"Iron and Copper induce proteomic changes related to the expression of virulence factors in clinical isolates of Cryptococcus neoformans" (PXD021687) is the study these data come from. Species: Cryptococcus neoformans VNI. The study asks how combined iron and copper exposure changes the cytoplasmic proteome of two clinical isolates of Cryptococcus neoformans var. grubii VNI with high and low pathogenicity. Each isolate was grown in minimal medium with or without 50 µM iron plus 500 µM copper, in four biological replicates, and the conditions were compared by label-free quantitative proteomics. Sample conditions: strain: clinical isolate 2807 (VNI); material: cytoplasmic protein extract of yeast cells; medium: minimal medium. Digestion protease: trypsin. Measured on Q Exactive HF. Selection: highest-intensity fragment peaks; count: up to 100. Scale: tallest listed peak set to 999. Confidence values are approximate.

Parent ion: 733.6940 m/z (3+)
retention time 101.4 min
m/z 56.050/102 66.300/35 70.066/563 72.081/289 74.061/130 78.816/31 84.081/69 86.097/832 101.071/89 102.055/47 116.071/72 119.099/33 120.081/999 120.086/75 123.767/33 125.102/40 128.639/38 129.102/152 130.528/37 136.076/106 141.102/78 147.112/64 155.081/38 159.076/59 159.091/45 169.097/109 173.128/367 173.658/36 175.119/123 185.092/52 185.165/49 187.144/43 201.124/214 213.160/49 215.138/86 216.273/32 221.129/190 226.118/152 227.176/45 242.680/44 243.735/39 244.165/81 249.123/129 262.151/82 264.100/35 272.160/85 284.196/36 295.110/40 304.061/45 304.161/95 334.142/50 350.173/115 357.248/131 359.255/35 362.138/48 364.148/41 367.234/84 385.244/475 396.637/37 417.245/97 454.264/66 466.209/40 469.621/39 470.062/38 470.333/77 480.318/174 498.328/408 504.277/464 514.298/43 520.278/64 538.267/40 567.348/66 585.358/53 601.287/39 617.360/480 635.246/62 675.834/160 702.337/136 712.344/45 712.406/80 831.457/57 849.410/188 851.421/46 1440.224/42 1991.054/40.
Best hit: VRTDETFPAGFM(ox)DVISIER
Confidence: near certain, 99%
Molecular formula: C96H151N25O32S
Calculated mass: 2198.0678 Da
Bond coverage: 8 of 18
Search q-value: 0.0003
Measured neutral mass: 2198.060 Da
Peaks accounted for: 70.066 = imm. P, 72.081 = imm. V, 74.061 = imm. T, 86.097 = imm. L/I, 102.055 = imm. E, 120.081 = b2-NH3 2+, 141.102 = PA-CO internal, 169.097 = PA internal, 173.128 = IS-CO internal, 175.119 = y1, 185.165 = VI-CO internal, 201.124 = IS internal, 213.160 = VI internal, 221.129 = TF-CO internal, 226.118 = PAG internal, 249.123 = TF internal, 295.110 = FM(ox) internal, 304.161 = y2, 362.138 = M(ox)DV internal, 417.245 = y3, 504.277 = y4, 617.360 = y5, 635.246 = PAGFM(ox)D internal, 675.834 = y12 2+, 702.337 = b6, 831.457 = y7, 849.410 = b7